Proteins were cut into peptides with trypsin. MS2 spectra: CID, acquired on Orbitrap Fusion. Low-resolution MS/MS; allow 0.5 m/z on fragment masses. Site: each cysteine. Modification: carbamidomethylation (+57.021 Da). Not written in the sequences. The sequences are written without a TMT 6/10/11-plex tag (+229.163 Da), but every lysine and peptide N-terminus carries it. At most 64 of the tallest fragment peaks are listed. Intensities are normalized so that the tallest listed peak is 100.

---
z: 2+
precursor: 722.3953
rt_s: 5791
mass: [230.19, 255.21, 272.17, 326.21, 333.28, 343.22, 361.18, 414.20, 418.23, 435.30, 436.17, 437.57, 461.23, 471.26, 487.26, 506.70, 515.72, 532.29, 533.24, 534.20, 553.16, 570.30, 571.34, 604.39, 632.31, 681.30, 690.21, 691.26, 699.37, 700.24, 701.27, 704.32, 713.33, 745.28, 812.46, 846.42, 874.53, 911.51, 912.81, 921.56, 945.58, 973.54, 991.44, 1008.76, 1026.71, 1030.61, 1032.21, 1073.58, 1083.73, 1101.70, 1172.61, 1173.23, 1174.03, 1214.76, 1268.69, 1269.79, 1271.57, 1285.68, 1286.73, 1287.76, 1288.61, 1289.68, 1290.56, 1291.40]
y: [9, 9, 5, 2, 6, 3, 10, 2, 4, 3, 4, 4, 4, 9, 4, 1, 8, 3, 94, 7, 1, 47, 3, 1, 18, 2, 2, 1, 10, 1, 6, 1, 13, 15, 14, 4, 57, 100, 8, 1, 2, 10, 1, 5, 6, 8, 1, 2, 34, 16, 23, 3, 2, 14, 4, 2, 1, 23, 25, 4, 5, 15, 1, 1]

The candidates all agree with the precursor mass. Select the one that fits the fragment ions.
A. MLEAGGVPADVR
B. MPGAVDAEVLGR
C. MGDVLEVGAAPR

Answer: C

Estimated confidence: very high, 99%
Fragment annotation: y2 at 272.17 | y3 at 343.22 | y4 at 414.20 | y5 at 471.26 | y6 at 570.30 | y7 at 699.37 | y8 at 812.46 | y9 at 911.51 | y11 at 1083.73 | b1 at 361.18 | b2 at 418.23 | b3 at 533.24 | b4 at 632.31 | b5 at 745.28 | b6 at 874.53 | b7 at 973.54 | b8 at 1030.61 | b9 at 1101.70 | b10 at 1172.61 | y2-NH3 at 255.21 | y3-NH3 at 326.21 | a1 at 333.28 | a6 at 846.42 | a7 at 945.58 | a9 at 1073.58 | precursor-H2O^2 at 713.33 | b3+i at 534.20 | y6+i at 571.34 | y7+i at 700.24